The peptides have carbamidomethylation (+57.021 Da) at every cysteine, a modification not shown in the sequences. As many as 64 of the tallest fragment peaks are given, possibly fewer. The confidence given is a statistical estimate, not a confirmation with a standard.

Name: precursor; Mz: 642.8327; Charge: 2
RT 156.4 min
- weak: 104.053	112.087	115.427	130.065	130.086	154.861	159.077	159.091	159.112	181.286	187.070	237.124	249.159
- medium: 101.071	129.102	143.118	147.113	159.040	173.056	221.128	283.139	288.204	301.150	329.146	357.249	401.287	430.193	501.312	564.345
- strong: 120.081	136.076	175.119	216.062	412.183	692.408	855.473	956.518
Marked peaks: imm Q 101.071, imm R-17 112.087, imm Y 136.076, b1 159.040, y1 175.119, b2 216.062, y2 288.204, a3 301.150, b3 329.146, y3 401.287, b4-18 412.183, b4 430.193, y4 564.345, y5 692.408, y6 855.473, y7 956.518
Plausible peptides:
1. (+43.01)-DGLTYQYLIR - 90%
Chemical formula: C58H89N15O18; Error: -0.1 ppm; Matched intensity: 69%; Backbone bonds with an ion: 9 of 9; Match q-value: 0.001; Observed mass: 1283.651 Da

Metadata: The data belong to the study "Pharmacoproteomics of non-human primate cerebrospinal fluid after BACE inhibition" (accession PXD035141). The sample was obtained from Macaca mulatta. Pharmacoproteomics of rhesus macaque cerebrospinal fluid after a single oral dose of the BACE inhibitor MBI-4 or vehicle, to find in vivo BACE1 substrates. CSF was sampled before dosing and at 12 and 24 h after dosing, with three animals per dose level. Sample details: material: cerebrospinal fluid. Digestion enzyme: trypsin. Measured on Q Exactive (HCD).